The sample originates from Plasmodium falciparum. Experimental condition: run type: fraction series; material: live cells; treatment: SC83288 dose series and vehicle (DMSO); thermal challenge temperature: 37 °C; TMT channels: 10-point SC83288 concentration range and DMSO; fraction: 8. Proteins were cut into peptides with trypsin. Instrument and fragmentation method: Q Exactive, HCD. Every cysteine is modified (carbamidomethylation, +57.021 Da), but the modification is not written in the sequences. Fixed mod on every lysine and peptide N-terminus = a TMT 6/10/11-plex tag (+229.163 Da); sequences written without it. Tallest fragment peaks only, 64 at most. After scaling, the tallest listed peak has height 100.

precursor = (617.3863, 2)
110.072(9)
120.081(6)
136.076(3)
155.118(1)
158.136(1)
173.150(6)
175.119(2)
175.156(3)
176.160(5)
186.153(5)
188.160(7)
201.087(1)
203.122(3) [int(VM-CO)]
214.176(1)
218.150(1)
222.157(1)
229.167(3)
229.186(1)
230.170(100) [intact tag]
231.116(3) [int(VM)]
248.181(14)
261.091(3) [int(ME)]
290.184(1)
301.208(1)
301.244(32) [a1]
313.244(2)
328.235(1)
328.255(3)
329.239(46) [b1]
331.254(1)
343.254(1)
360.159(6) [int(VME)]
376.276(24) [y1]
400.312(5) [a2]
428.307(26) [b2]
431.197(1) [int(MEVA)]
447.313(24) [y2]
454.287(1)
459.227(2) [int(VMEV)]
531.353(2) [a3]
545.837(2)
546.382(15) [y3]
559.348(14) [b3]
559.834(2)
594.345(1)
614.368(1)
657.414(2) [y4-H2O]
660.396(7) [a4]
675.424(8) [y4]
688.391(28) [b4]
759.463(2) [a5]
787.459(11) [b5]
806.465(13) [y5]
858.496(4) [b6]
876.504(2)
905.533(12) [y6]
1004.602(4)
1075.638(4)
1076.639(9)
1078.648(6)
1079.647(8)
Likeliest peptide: VVMEVAK
Probability correct: 0.99
Chemical formula: C50[13C]8H102N10[15N]2O14S; Theoretical neutral mass: 1232.7568 Da; Error: +1.0 ppm; Intensity explained: 77%; Bond coverage: 6 of 6; Protein: V-type proton ATPase catalytic subunit A (vapA, Q76NM6); Precursor neutral mass: 1232.758 Da; Order taken from the database: none